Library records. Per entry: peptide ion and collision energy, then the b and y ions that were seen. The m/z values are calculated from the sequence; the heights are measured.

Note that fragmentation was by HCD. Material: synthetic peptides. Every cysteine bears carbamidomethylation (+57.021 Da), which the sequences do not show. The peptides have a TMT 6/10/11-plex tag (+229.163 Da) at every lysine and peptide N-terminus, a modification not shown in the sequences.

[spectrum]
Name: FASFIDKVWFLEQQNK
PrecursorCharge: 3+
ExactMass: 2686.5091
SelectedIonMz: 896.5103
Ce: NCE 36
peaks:
376.276 (60) [y1]
377.239 (47) [b1]
448.276 (36) [b2]
490.319 (52) [y2]
535.308 (29) [b3]
618.377 (41) [y3]
634.376 (76) [b7++]
682.376 (33) [b4]
683.910 (87) [b8++]
746.436 (53) [y4]
776.950 (72) [b9++]
795.460 (22) [b5]
850.484 (71) [b10++]
875.478 (66) [y5]
889.522 (75) [y10++]
907.026 (32) [b11++]
910.487 (100) [b6]
947.035 (11) [y11++]
971.548 (46) [b12++]
988.562 (54) [y6]
1003.577 (10) [y12++]
1035.577 (16) [b13++]
1077.112 (5) [y13++]
1099.606 (14) [b14++]
1120.628 (15) [y14++]
1135.631 (54) [y7]
1156.146 (25) [y15++]
1156.628 (35) [b15++]
1321.710 (60) [y8]
1366.813 (16) [b8]
1420.779 (15) [y9]
1552.893 (5) [b9]

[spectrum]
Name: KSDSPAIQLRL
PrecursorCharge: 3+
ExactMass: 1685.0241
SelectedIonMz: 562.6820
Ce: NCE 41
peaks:
132.102 (2) [y1]
288.203 (7) [y2]
294.218 (5) [b1++]
337.734 (4) [b2++]
395.247 (100) [b3++]
401.287 (4) [y3]
438.763 (27) [b4++]
487.290 (9) [b5++]
522.808 (73) [b6++]
529.346 (9) [y4]
579.350 (20) [b7++]
587.428 (2) [b1]
642.430 (5) [y5]
643.379 (9) [b8++]
699.922 (3) [b9++]
713.467 (5) [y6]
789.487 (4) [b3]
810.520 (11) [y7]
876.519 (2) [b4]
897.552 (25) [y8]
973.572 (1) [b5]
1012.579 (1) [y9]
1044.609 (3) [b6]
1099.611 (4) [y10]
1157.693 (1) [b7]

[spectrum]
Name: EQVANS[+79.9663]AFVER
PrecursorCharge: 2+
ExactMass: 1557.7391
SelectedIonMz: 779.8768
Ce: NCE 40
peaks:
175.119 (100) [y1]
304.162 (8) [y2]
359.213 (54) [b1]
403.230 (7) [y3]
487.271 (61) [b2]
550.298 (8) [y4]
586.340 (37) [b3]
621.336 (13) [y5]
657.377 (25) [b4]
771.420 (18) [b5]

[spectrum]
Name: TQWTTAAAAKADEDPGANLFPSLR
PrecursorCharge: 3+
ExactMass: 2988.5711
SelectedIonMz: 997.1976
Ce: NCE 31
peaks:
744.932 (7) [b10++]
837.964 (21) [b12++]
959.999 (100) [b14++]
965.515 (14) [y16++]
1071.595 (79) [y10]
1186.621 (7) [y11]
1315.664 (7) [y12]

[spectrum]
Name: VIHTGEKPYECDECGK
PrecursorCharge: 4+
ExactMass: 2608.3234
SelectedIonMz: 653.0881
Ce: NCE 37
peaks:
217.152 (1) [y2++]
290.194 (23) [b3++]
297.168 (11) [y3++]
329.239 (22) [b1]
340.718 (12) [b4++]
369.229 (8) [b5++]
376.276 (22) [y1]
408.589 (23) [b7+++]
433.297 (100) [y2]
433.750 (15) [b6++]
440.940 (7) [b8+++]
442.323 (54) [b2]
495.294 (10) [b9+++]
499.218 (1) [y6++]
538.308 (17) [b10+++]
579.382 (21) [b3]
591.652 (6) [b11+++]
593.328 (79) [y3]
612.379 (79) [b7++]
629.994 (29) [b12+++]
660.906 (2) [b8++]
673.008 (8) [b13+++]
680.429 (3) [b4]
693.797 (3) [y9++]
722.370 (28) [y4]
737.451 (2) [b5]
742.437 (8) [b9++]
806.959 (17) [b10++]
837.397 (19) [y5]
866.493 (8) [b6]
872.426 (6) [y10++]
886.974 (3) [b11++]
936.947 (2) [y11++]
944.487 (19) [b12++]
965.458 (10) [y12++]
997.428 (13) [y6]
1009.009 (7) [b13++]
1015.982 (5) [y13++]
1126.471 (5) [y7]
1289.534 (2) [y8]
1386.587 (6) [y9]